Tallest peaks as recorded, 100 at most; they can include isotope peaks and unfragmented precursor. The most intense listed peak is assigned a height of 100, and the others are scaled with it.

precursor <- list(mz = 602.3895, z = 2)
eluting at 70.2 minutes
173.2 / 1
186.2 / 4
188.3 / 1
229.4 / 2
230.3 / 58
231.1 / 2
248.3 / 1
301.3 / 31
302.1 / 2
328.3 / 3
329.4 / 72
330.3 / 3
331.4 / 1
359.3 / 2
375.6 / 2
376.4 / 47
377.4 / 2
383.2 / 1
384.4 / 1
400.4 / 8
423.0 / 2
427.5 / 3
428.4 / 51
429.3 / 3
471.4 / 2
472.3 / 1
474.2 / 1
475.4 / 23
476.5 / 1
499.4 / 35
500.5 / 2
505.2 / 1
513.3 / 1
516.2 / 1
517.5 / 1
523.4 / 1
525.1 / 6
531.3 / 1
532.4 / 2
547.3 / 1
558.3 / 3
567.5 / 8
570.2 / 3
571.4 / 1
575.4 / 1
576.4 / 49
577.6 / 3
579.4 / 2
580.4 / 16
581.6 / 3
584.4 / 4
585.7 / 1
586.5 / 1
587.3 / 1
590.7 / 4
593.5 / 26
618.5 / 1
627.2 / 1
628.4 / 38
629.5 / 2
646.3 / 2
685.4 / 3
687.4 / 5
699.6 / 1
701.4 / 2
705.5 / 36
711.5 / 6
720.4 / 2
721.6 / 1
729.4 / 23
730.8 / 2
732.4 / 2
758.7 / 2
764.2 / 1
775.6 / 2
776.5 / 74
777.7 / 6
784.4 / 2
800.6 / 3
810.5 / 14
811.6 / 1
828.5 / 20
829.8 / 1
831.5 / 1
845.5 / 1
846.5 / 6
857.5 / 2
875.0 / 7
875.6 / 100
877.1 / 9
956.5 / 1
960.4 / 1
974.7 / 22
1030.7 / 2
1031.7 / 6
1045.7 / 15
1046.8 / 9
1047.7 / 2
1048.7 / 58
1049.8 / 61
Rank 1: [+229.1629]-VVAETVK[+229.1629]
Probability correct: 0.99
Share of listed intensity explained: 64% | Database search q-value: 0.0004 | Protein match: Narbonolide/10-deoxymethynolide synthase PikA1 (PAPYR_8948, A0ABQ8U9J5) | Residues: 10767-10773 | Measured neutral mass: 1202.764 Da
Annotation:
301.3 a_1+
329.4 b_1+
376.4 y_1+
377.4 y_1+ iso1
400.4 a_2+
428.4 b_2+
429.3 b_2+ iso1
471.4 a_3+
475.4 y_2+
476.5 y_2+ iso1
499.4 b_3+
500.5 b_3+ iso1
576.4 y_3+
577.6 y_3+ iso1
593.5 parent-H2O++
628.4 b_4+
629.5 b_4+ iso1
687.4 y_4-H2O+
705.5 y_4+
711.5 b_5-H2O+
729.4 b_5+
776.5 y_5+
777.7 y_5+ iso1
800.6 a_6+
810.5 b_6-H2O+
811.6 b_6-H2O+ iso1
828.5 b_6+
875.6 y_6+

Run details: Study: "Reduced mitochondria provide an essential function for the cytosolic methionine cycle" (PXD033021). The sample derives from Paratrimastix pyriformis. Recorded for this sample: material: cells; tmt channels: differential centrifugation subcellular fractions (LOPIT). Proteolysis was carried out with trypsin. These are CID spectra acquired on Orbitrap Fusion. The fragment scans are low resolution (about ±0.5 m/z).